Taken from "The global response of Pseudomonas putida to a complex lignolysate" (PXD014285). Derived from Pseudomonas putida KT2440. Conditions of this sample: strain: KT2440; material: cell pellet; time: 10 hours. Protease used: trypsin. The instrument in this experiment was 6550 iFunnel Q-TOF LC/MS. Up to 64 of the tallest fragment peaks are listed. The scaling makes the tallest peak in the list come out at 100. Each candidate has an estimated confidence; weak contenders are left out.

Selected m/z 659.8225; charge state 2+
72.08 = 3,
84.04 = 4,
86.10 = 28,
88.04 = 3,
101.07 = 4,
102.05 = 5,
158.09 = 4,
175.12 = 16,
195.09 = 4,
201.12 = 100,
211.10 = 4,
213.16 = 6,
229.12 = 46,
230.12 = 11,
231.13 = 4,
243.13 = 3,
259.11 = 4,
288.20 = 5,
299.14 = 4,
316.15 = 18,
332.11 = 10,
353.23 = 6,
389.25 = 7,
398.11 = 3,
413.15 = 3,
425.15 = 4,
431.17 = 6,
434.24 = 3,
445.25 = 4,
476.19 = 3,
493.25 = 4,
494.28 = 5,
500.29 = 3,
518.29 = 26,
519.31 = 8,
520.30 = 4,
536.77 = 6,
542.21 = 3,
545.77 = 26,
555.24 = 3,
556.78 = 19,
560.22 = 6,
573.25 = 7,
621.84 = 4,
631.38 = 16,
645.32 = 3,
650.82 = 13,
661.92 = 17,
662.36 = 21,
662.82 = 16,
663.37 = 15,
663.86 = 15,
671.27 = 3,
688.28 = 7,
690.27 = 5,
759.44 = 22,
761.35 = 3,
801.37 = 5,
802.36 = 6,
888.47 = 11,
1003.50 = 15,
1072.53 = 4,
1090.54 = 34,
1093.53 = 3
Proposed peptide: DLSDEQIETLR
Probability: 0.99
PTMs: none
Formula: C54H91N15O23
Mass error: -8.2 ppm
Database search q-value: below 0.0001
Protein match: Small ribosomal subunit protein uS13 (rpsM, Q88QL3)
Organism: Pseudomonas putida
Precursor neutral mass: 1317.630 Da
Order taken from the database: D1-L2
Ions assigned:
72.08 = 3 n/a,
84.04 = 4 imm(E-H2O),
86.10 = 28 imm(L/I),
88.04 = 3 a1,
101.07 = 4 imm(Q),
102.05 = 5 imm(E),
158.09 = 4 y1-NH3,
175.12 = 16 y1,
195.09 = 4 n/a,
201.12 = 100 a2,
211.10 = 4 n/a,
213.16 = 6 n/a,
229.12 = 46 b2,
230.12 = 11 n/a,
231.13 = 4 n/a,
243.13 = 3 internal IE,
259.11 = 4 n/a,
288.20 = 5 y2,
299.14 = 4 n/a,
316.15 = 18 b3,
332.11 = 10 n/a,
353.23 = 6 n/a,
389.25 = 7 y3,
398.11 = 3 n/a,
413.15 = 3 n/a,
425.15 = 4 n/a,
431.17 = 6 b4,
434.24 = 3 n/a,
445.25 = 4 n/a,
476.19 = 3 n/a,
493.25 = 4 y8-H2O 2+,
494.28 = 5 n/a,
500.29 = 3 y4-H2O,
518.29 = 26 y4,
519.31 = 8 n/a,
520.30 = 4 n/a,
536.77 = 6 y9-H2O 2+,
542.21 = 3 b5-H2O,
545.77 = 26 y9 2+,
555.24 = 3 n/a,
556.78 = 19 n/a,
560.22 = 6 b5,
573.25 = 7 n/a,
621.84 = 4 n/a,
631.38 = 16 y5,
645.32 = 3 n/a,
650.82 = 13 prec-H2O 2+,
661.92 = 17 n/a,
662.36 = 21 n/a,
662.82 = 16 n/a,
663.37 = 15 n/a,
663.86 = 15 n/a,
671.27 = 3 n/a,
688.28 = 7 b6,
690.27 = 5 n/a,
759.44 = 22 y6,
761.35 = 3 n/a,
801.37 = 5 b7,
802.36 = 6 n/a,
888.47 = 11 y7,
1003.50 = 15 y8,
1072.53 = 4 y9-H2O,
1090.54 = 34 y9,
1093.53 = 3 n/a